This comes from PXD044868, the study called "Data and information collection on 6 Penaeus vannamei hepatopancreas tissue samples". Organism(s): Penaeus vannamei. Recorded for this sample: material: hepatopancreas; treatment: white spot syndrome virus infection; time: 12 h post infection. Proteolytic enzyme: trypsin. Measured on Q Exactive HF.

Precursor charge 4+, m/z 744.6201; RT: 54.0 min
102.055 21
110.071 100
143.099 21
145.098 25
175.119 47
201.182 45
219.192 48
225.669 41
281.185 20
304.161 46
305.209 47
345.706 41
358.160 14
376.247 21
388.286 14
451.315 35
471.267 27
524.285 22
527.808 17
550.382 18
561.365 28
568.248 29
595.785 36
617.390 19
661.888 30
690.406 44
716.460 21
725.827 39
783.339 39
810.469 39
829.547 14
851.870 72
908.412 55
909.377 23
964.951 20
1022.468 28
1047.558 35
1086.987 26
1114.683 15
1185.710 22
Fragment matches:
175.119 → y1
304.161 → y2
595.785 → y9++
725.827 → y11++
783.339 → y12++
851.870 → y13++
568.248 → y13+++
908.412 → y14++
964.951 → y15++
1022.468 → y16++
1086.987 → y17++
561.365 → b2
281.185 → b2++
690.406 → b3
345.706 → b3++
1047.558 → b6
524.285 → b6++
358.160 → int(LED)
102.055 → imm(E)
110.071 → imm(H)
Interpretation: K[iTRAQ8plex]QELEDILHDMETRLEEEEER
Reliability: 99%
Modified residues: an iTRAQ 8-plex tag on K1; Chemical formula: C117[13C]7H203N34[15N]O47S; Mass error: +0.6 ppm; Explained intensity: 58%; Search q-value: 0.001; From protein: Putative myosin heavy chain, non-muscle-like (C7M84_023302, A0A3R7MQU7); Location: 446-466; Protein's organism: Penaeus vannamei; Measured neutral mass: 2974.451 Da; Stretches of unproven order: K1-Q2, M11-E12, T13-E19